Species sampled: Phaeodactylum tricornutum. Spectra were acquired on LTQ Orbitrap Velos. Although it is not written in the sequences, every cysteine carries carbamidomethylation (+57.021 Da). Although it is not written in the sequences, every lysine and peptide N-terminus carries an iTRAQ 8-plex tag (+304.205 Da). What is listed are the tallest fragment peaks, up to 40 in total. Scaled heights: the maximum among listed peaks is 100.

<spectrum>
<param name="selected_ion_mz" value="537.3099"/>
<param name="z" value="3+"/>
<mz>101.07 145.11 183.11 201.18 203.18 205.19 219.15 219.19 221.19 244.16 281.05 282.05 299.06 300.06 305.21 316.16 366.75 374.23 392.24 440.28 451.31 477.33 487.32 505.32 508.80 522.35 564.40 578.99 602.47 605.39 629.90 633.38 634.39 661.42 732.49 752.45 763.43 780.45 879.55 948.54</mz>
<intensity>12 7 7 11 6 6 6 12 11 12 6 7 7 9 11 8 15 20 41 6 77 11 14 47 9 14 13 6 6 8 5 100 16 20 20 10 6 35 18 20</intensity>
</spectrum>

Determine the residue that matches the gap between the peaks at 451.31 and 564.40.
A difference of 113.09 is observed; it matches leucine or isoleucine (L/I), residue mass 113.08.

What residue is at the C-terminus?
That is lysine (K).

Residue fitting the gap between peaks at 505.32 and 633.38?
The peaks are 128.06 apart, matching glutamine (Q) with residue mass 128.06.

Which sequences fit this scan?
1) SLQFVS(+79.97)LK, 0.99

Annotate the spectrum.
y1 at 451.31; y2 at 564.40; b1 at 392.24; b2 at 505.32; b3 at 633.38; b4 at 780.45; y4-H3PO4 at 732.49; y4-H3PO4^2+ at 366.75; y5-H3PO4 at 879.55; y5-H3PO4^2+ at 440.28; b2-H2O at 487.32; b4-NH3 at 763.43; b6-H3PO4 at 948.54; a2 at 477.33; a3 at 605.39; a4 at 752.45; Imm-Q at 101.07; whole tag at 305.21; b3 isotope at 634.39